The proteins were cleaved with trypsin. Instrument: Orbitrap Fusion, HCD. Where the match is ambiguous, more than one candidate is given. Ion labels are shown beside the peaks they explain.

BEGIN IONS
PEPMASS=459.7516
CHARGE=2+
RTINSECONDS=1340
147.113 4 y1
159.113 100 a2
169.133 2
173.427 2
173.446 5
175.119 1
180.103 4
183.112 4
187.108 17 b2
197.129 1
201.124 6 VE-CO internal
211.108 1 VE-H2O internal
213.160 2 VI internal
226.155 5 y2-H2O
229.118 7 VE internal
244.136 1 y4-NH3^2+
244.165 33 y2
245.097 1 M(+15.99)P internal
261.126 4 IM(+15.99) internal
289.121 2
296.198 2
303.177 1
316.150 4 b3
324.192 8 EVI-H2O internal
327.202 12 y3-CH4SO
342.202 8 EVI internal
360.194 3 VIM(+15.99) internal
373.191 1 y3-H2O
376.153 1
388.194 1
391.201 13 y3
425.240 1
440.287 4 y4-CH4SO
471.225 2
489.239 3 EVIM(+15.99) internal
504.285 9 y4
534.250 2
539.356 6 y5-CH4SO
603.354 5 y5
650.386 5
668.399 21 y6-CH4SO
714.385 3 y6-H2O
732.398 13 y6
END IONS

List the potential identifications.
* SVEVIM(+15.99)PK (0.99)

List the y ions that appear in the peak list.
y1, y2, y3, y4, y5 and y6.

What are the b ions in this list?
b2 and b3.

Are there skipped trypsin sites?
No site was missed.